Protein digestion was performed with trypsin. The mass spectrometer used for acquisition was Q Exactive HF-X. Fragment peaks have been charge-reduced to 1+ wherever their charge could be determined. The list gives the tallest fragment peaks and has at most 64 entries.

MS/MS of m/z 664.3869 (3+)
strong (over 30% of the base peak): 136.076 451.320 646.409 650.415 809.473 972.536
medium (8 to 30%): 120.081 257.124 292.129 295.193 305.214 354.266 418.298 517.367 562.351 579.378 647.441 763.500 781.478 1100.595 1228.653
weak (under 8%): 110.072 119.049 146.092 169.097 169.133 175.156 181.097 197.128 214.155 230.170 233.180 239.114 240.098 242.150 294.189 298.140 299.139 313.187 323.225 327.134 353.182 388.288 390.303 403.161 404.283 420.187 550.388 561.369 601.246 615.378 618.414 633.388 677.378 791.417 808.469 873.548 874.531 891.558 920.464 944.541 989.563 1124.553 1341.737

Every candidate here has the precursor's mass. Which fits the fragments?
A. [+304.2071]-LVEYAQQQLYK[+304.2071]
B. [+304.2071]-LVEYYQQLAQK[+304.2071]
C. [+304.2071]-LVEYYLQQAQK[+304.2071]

B
Totals of matched b and y ions: 5 for A, 13 for B and 9 for C.

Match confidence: 99%
Marked peaks: 136.076 [immonium Y] | 214.155 [internal QL-CO] | 242.150 [internal QL] | 257.124 [internal QQ] | 292.129 [internal YQ] | 299.139 [internal YY-CO] | 305.214 [cleaved tag] | 313.187 [internal QLA] | 327.134 [internal YY] | 390.303 [a1] | 418.298 [b1] | 420.187 [internal YQQ] | 451.320 [y1] | 517.367 [b2] | 561.369 [y2-H2O] | 562.351 [y2-NH3] | 579.378 [y2] | 618.414 [a3] | 633.388 [y3-NH3] | 646.409 [b3] | 650.415 [y3] | 763.500 [y4] | 781.478 [a4] | 809.473 [b4] | 874.531 [y5-NH3] | 891.558 [y5] | 944.541 [a5] | 972.536 [b5] | 1100.595 [b6] | 1228.653 [b7] | 1341.737 [b8]